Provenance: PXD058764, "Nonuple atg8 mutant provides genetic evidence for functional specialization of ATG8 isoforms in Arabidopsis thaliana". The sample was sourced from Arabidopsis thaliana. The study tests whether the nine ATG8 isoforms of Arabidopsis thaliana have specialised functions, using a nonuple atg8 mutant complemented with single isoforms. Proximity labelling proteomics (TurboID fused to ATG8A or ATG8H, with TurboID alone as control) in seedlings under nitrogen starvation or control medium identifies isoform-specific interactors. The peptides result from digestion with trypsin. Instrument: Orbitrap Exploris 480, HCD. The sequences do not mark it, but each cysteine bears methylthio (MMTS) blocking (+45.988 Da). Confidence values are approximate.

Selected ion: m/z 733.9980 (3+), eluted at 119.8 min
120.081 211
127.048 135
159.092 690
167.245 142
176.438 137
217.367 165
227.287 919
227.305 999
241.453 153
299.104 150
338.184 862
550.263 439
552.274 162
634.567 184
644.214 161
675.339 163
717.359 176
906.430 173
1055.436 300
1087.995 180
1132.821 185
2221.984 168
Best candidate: QIAEQFLWECENIPDYR
ID confidence: 90%
Modified residues: only the fixed ones; Chemical formula: C98H142N24O30S2; Calculated mass: 2198.9765 Da; Precursor error: -2.0 ppm; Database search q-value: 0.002
Fragment ions: immonium F (120.081); immonium W (159.092); y(2) (338.184); y(4) (550.263); b(5)-H2O (552.274); b(6) (717.359); y(7) (906.430); y(8) (1055.436)